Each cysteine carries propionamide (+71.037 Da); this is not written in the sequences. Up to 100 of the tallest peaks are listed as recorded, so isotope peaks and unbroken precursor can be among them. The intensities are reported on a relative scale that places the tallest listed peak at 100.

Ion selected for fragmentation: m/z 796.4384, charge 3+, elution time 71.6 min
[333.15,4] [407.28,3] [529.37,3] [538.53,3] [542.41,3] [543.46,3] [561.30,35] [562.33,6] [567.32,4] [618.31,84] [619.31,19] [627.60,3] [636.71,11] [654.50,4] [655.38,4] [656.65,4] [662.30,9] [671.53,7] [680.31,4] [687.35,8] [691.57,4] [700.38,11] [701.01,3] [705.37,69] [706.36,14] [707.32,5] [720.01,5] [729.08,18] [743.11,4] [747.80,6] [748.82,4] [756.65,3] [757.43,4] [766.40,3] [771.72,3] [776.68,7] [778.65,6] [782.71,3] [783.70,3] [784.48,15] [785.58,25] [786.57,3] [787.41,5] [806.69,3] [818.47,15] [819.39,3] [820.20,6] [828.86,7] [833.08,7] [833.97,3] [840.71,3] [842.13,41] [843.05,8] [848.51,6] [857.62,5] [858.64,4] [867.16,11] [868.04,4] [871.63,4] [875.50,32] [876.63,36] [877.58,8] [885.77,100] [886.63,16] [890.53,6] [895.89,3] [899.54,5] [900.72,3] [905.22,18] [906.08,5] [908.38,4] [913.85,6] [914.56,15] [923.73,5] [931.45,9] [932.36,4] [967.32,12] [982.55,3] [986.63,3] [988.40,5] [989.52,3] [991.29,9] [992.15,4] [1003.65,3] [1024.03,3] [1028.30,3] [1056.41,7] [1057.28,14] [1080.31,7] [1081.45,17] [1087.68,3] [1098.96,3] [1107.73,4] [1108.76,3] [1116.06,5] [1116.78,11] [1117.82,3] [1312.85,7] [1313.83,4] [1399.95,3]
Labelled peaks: 407.28 is y3, 561.30 is y5, 618.31 is y6, 705.37 is y7, 818.47 is y8, 875.50 is y9, 636.71 is y13(2+), 729.08 is y15(2+), 867.16 is y17(2+), 967.32 is y19(2+), 1081.45 is y21(2+), 542.41 is b5, 655.38 is b6, 784.48 is b7, 931.45 is b8, 1116.78 is b10, 785.58 is b15(2+), 842.13 is b16(2+), 885.77 is b17(2+), 991.29 is b20(2+), 687.35 is y7-18, 876.63 is b17-18(2+), 905.22 is b18-18(2+), 700.38 is y14(2+) or b13(2+), 562.33 is y5 13C, 619.31 is y6 13C, 706.36 is y7 13C, 819.39 is y8 13C, 932.36 is b8 13C, 1117.82 is b10 13C
Rank 1: IIDLSLEFGKP(+15.99)VALGISGPGMTR
Match probability: 0.99
Monoisotopic mass: 2386.2930 Da; Mass error: +0.1 ppm; Intensity explained: 65%

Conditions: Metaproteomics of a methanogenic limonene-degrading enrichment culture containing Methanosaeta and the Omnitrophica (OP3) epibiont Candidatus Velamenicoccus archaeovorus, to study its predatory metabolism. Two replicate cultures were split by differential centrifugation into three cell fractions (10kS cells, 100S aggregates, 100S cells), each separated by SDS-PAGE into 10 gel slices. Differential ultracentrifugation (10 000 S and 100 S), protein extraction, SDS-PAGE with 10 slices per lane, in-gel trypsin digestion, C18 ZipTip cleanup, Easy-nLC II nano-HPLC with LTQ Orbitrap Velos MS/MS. Sample conditions: run type: fraction series; organism: Methanosaeta and Candidatus Velamenicoccus archaeovorus (enrichment culture); material: cells; medium: methanogenic medium with limonene as carbon source; extract: 10 000 S pellet (10kS cells); fraction: gel slice 10. Protein cleavage by trypsin. Fragment spectra were generated by CID and measured on LTQ Orbitrap Velos. MS2 resolution: low (0.5 m/z tolerance).